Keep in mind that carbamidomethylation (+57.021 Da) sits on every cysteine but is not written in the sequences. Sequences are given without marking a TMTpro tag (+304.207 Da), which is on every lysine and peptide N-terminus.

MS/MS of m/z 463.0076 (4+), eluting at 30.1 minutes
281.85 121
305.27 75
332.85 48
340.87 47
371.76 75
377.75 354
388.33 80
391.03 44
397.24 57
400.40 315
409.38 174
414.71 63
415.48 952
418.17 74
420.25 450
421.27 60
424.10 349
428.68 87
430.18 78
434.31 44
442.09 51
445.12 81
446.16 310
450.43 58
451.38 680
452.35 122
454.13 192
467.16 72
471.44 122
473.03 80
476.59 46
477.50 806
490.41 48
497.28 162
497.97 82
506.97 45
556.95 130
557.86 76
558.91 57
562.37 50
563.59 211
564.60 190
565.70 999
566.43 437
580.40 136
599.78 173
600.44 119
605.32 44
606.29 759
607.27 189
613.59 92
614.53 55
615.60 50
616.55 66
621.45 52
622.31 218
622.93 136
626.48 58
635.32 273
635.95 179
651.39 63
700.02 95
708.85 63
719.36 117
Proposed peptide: DGEIHRGEAEK 99%
Mods: only the fixed ones; Elemental formula: C66[13C]14H131N19[15N]4O26; Error: +1.4 ppm; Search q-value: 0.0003; Organism: Rattus norvegicus; Measured neutral mass: 1848.001 Da
Labelled peaks:
y1+: 451.38
y2+: 580.40
y3+: 651.39
y6++: 497.28
y7++: 565.70
y7+++: 377.75
y8++: 622.31
y8+++: 415.48
y10+++: 477.50
b1+: 420.25
b3+: 606.29
b4+: 719.36
b5++: 428.68
b8++: 599.78
b8+++: 400.40
b9++: 635.32
b9+++: 424.10
b10++: 700.02
y1-NH3+: 434.31
y2-H2O+: 562.37
y7-H2O++: 556.95
b1+ iso1: 421.27
y1+ iso1: 452.35
b3+ iso1: 607.27

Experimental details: Material from Rattus norvegicus was analysed. Protease for the digest: trypsin. Which instrument and fragmentation? Orbitrap Fusion Lumos and CID. Expect fragment mass errors of up to 0.5 m/z.